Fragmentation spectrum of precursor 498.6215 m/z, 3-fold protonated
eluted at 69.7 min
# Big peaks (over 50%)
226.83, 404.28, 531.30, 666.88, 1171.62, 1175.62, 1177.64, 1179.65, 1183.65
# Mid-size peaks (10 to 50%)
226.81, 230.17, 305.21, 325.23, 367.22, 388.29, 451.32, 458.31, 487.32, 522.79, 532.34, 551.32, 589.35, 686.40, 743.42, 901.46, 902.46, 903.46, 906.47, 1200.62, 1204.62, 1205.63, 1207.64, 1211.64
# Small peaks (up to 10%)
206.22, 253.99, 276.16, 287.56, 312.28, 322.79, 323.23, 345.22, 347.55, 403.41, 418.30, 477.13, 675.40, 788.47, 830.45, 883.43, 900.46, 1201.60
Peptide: [TMTpro]-VM[Oxidation]LSGPMIVAR, 0.99
Modifications: a TMTpro tag on the N-terminus and oxidation on M2
Molecular formula: C59[13C]7H117N15[15N]2O17S2
Monoisotopic mass: 1492.8430 Da
Precursor error: -0.2 ppm
Matched intensity: 20%
Taxon: Bdellovibrio bacteriovorus
Peak assignments:
cleaved tag: 305.21
y3: 345.22
b1: 404.28
y4: 458.31
b2-CH4SO: 487.32
b2: 551.32
y5: 589.35
y6: 686.40
y7: 743.42
y8: 830.45

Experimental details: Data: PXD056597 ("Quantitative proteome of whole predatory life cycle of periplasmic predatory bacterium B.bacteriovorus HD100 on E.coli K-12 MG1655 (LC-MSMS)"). Taxonomy: Bdellovibrio bacteriovorus HD100. Experimental condition: strain: HD100 and K-12 MG1655; material: cell pellet; genotype: wild type; medium: Ca/HEPES buffer. Digestion protease: trypsin. The mass spectrometer used for acquisition was Orbitrap Fusion Lumos.